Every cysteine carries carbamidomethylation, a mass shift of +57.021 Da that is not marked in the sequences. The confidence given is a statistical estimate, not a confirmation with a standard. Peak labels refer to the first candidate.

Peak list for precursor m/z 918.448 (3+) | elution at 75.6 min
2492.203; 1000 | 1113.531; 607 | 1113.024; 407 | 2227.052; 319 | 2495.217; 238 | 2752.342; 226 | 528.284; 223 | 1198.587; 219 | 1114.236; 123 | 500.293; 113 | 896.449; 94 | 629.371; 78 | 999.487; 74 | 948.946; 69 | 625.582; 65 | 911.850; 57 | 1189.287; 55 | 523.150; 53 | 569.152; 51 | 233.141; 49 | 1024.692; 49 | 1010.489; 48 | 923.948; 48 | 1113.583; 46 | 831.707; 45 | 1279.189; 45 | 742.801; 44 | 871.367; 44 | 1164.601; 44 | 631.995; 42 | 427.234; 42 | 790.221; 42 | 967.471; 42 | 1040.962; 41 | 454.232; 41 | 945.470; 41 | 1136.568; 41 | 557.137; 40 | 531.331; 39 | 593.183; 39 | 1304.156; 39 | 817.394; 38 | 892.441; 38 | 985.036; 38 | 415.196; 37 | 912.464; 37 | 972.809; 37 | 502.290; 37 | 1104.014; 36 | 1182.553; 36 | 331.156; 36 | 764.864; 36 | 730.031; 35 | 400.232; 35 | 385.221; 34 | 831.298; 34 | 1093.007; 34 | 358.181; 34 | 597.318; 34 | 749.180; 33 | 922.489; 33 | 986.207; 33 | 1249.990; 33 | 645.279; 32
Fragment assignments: none
Sequence: not identified

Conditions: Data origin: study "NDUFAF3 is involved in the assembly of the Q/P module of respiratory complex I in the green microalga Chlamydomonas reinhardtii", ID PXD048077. Origin (species): Chlamydomonas reinhardtii. Sample conditions: material: purified mitochondria; extract: immunoprecipitation eluate. Proteolytic enzyme: trypsin. The spectra were recorded on Q Exactive.